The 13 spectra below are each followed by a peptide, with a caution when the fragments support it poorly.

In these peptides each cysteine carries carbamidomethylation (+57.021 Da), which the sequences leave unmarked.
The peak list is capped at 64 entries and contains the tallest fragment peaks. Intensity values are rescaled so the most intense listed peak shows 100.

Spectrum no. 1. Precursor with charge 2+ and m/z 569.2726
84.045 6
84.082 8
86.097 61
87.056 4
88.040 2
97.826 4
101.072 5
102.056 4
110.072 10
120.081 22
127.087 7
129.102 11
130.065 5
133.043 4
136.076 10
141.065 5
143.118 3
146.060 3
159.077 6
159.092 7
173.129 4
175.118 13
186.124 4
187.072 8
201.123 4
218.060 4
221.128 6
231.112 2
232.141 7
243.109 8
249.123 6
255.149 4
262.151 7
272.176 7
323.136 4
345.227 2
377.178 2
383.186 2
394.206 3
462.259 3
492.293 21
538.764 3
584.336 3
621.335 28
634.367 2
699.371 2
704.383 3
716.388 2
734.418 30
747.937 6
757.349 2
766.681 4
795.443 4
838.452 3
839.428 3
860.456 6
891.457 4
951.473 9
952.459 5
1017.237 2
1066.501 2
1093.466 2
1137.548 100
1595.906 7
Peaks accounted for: {"y1 +R": 175.12, "y2 +G": 232.14, "y3 +L": 345.23, "y4 +F": 492.29, "y5 +E": 621.34, "y6 +L": 734.42, "y8 +GC": 951.47, "y9 +D": 1066.50, "b2 +AD": 187.07, "a2": 159.08, "Imm-E-H2O": 84.05, "Imm-L/I": 86.10, "Imm-D": 88.04, "Imm-E": 102.06, "Imm-F": 120.08, "Imm-C(cam)": 133.04}
Candidate sequences:
#1 ADGCLEFLGR (almost certain)
Formula: C48H76N14O16S; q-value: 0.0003; Protein: AMB antimetabolite synthetase AmbE (ambE, Q9I1H3)

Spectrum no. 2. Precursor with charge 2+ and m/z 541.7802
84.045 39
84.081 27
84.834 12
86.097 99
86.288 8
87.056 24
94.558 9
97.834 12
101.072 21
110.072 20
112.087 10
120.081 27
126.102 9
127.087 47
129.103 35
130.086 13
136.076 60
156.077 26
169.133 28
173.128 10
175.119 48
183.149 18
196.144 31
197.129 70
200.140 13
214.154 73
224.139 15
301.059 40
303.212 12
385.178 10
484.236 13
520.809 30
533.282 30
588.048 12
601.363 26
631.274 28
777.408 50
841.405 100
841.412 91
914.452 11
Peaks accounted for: -
Candidate sequences: no reliable match

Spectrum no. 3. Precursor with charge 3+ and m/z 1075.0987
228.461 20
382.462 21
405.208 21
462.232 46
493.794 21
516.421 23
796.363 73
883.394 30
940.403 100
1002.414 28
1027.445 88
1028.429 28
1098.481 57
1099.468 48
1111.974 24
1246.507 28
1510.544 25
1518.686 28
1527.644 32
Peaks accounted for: {"y5": 405.21, "y6 +G": 462.23, "y10": 796.36, "y11 +S": 883.39, "y12 +G": 940.40, "y13 +S": 1027.45, "y14 +A": 1098.48, "y19": 1527.64, "b13": 1002.41}
Candidate sequences:
#1 GGSGGSHGGGSGFGGESGGSYGGGEEASGSGGGYGGGSGK (about even)

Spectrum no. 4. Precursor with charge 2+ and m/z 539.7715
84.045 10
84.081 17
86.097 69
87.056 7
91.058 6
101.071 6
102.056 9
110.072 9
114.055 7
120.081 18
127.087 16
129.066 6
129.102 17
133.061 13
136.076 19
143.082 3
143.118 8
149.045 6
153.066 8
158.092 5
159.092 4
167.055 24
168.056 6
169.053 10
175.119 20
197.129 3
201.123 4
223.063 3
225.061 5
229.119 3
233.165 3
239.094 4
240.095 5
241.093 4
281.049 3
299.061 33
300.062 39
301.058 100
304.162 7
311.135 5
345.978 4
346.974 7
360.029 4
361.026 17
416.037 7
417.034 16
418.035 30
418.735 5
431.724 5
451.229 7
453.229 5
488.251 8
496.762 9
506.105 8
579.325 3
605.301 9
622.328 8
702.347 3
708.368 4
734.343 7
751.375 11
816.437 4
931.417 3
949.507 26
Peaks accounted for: -
Candidate sequences: not identified

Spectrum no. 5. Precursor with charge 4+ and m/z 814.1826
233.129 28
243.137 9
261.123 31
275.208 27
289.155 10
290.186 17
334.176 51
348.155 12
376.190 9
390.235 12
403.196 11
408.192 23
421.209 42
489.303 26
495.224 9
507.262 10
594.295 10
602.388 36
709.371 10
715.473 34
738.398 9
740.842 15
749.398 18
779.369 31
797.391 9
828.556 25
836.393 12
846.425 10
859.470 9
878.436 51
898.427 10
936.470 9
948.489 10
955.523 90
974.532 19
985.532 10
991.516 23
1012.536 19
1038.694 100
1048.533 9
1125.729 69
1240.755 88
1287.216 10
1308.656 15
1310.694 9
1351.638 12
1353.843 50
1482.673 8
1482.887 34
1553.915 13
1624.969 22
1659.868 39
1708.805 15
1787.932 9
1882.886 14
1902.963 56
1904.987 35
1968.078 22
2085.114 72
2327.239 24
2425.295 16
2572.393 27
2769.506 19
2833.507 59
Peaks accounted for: {"y2 +KK": 275.21, "y3 +D": 390.24, "y4 +V": 489.30, "y5 +L": 602.39, "y6 +L": 715.47, "y7 +L": 828.56, "y9 +PL": 1038.69, "y10 +S": 1125.73, "y11 +D": 1240.76, "y12 +L": 1353.84, "y13 +E": 1482.89, "y14 +A": 1553.92, "y15 +A": 1624.97, "y19": 2085.11, "y21 +NK": 2327.24, "y25": 2833.51, "b3 +GYL": 334.18, "b4 +S": 421.21, "y18-H2O++": 985.53, "y25-CH4SO": 2769.51, "b4-H2O": 403.20, "b17-H2O": 1882.89, "int(PY-CO)": 233.13, "int(PY)": 261.12, "int(SPY)": 348.16, "int(PYF)": 408.19, "int(SPYF)": 495.22, "int(PYFV)": 507.26, "int(PYFVNK)": 749.40}
Candidate sequences:
#1 GYLSPYFVNKPDTM[+15.9949]AAELDSPLLLLVDKK (almost certain)
Formula: C150H237N33O45S; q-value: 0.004; Protein: Chaperonin GroEL (groEL, P30718)

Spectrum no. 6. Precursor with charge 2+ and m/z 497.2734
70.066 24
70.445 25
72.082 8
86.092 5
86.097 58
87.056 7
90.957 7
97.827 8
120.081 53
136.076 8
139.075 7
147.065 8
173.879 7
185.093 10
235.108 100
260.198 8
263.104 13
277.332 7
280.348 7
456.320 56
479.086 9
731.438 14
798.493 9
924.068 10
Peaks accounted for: {"y2 +LK": 260.20, "y4 +PV": 456.32, "y6 +FQ": 731.44, "b2 +DF": 263.10, "a2": 235.11, "Imm-P": 70.07, "Imm-V": 72.08, "Imm-L/I": 86.10, "Imm-F": 120.08}
Candidate sequences:
#1 DFFQPVLK (less likely)

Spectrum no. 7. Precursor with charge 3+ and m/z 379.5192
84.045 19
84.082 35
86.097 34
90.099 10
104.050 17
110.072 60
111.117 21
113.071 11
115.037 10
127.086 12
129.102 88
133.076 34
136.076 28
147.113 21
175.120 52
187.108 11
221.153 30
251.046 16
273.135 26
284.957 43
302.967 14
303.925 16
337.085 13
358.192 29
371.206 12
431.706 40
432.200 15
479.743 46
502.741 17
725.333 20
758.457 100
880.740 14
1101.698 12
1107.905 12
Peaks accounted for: -
Candidate sequences: unknown

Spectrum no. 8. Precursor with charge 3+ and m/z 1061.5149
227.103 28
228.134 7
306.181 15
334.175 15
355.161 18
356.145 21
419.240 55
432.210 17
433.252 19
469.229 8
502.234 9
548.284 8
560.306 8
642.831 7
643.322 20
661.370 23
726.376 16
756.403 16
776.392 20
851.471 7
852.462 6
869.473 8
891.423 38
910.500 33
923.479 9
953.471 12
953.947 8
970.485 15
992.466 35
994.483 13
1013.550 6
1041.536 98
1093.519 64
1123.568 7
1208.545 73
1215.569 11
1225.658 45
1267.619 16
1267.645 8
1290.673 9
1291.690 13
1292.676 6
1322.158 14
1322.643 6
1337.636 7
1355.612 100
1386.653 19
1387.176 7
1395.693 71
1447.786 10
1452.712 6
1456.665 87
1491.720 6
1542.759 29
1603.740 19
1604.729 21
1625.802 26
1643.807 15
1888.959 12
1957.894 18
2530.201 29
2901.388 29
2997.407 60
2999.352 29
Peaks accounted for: {"y3 +PFR": 419.24, "y4 +E": 548.28, "y5 +L": 661.37, "y6 +D": 776.39, "y7 +D": 891.42, "y8 +T": 992.47, "y9 +T": 1093.52, "y10 +D": 1208.55, "y11 +F": 1355.61, "y12 +T": 1456.67, "y13 +F": 1603.74, "y16 +PEQ": 1957.89, "y21": 2530.20, "y22++ +L": 1322.16, "y23++ +E": 1386.65, "y24 +E": 2901.39, "b8": 910.50, "b11 +PFA": 1225.66, "b13++ +PE": 726.38, "int(PE)": 227.10, "int(PEQ)": 355.16, "int(PEE)": 356.15, "int(PEEL)": 469.23, "int(PEQF)": 502.23}
Candidate sequences:
#1 LAPEELTRPFAPEQFTFDTTDDLEPFR (almost certain)
Formula: C145H212N34O47; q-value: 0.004; Protein: endopeptidase La (PA4576, Q9HVK8)

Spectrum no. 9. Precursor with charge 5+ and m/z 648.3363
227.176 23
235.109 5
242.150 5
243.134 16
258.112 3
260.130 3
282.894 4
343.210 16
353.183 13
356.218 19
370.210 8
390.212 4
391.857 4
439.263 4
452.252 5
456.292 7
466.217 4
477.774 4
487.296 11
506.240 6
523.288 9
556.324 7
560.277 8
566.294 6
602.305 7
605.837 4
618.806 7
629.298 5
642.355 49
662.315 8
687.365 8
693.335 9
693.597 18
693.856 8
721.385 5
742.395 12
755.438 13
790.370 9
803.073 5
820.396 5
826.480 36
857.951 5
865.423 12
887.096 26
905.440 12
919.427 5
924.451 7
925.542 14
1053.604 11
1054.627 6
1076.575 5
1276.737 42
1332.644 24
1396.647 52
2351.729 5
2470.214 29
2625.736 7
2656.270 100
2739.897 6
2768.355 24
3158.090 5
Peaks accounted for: {"y3 +PAR": 343.21, "y4 +L": 456.29, "y12": 1396.65, "y12+++": 466.22, "y22": 2470.21, "y24 +GE": 2656.27, "b2 +LL": 227.18, "b3 +E": 356.22, "y4-NH3": 439.26, "y12-CH4SO": 1332.64}
Candidate sequences:
#1 LLELLGEGAAERPELLHPAAECQM[+15.9949]HLPAR (highly likely)
Formula: C140H229N41O43S2; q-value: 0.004

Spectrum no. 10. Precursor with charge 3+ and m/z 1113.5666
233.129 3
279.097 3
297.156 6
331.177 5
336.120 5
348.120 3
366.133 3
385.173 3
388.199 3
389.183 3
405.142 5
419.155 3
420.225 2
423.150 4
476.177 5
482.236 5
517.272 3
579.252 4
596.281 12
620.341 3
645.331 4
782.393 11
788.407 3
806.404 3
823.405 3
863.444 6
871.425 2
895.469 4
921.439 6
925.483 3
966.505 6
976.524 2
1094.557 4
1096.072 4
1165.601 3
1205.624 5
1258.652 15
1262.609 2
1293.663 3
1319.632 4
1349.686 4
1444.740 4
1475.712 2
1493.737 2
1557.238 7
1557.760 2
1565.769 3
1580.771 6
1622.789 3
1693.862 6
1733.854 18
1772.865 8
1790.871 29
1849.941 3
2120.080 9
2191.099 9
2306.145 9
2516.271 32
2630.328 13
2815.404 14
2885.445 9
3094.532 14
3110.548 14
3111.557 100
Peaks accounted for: {"y5": 517.27, "y6 +Q": 645.33, "y7 +H": 782.39, "y8 +L": 895.47, "y9 +A": 966.51, "y10 +Q": 1094.56, "y11 +A": 1165.60, "y12 +Q": 1293.66, "y14 +AE": 1493.74, "y15 +S": 1580.77, "y16 +L": 1693.86, "y18 +GV": 1849.94, "y18++": 925.48, "y22": 2120.08, "y23 +A": 2191.10, "y23++": 1096.07, "y24 +D": 2306.15, "y26 +PI": 2516.27, "y26++": 1258.65, "y27 +N": 2630.33, "y29 +GQ": 2815.40, "y32 +PQA": 3111.56, "b8": 823.41, "y14-H2O": 1475.71, "y32-NH3": 3094.53, "int(PQA)": 297.16, "int(PQAGQ)": 482.24, "int(PQAGQN)": 596.28}
Candidate sequences:
#1 VQPQAGQNPIDAGAAAGVLSAEQAQALHQAEAAR (almost certain)
Formula: C140H228N46O49; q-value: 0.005

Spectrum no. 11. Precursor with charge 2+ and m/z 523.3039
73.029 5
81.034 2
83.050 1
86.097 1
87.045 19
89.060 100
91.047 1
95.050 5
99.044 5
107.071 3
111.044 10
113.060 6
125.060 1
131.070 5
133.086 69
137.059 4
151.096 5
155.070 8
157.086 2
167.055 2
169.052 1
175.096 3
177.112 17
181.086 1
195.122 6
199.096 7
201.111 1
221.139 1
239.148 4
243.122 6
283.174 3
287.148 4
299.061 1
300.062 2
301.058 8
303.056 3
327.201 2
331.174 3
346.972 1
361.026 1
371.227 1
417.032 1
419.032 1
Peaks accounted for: -
Candidate sequences: none found

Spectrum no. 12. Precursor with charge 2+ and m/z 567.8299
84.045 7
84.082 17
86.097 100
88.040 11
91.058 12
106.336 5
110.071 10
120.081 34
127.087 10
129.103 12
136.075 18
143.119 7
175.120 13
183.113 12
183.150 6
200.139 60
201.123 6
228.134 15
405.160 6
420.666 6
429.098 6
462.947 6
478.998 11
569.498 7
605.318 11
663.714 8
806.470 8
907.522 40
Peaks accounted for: -
Candidate sequences: not identified

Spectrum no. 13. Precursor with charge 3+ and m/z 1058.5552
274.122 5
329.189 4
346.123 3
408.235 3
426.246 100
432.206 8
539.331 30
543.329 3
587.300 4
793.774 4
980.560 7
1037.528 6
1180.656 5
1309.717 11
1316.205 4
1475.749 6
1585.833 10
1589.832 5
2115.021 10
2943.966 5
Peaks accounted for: {"y3 +PGR": 329.19, "y4 +P": 426.25, "y5 +L": 539.33, "y9": 980.56, "y11 +SI": 1180.66, "y15": 1585.83, "b2 +LC": 274.12, "b14": 1475.75, "y4-H2O": 408.24}
Candidate sequences:
#1 LCANVPAQHAIQTALGGYQSINDLVLPPGR (highly likely)
Formula: C139H225N41O42S; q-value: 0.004

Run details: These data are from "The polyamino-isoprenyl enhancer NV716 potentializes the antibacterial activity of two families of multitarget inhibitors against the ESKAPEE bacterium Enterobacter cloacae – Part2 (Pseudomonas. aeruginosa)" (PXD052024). The sample analysed here came from Pseudomonas aeruginosa BWHPSA046. Proteolytic enzyme: trypsin. Data acquired on Q Exactive Plus. Note that fragments of known charge are reported as if singly charged.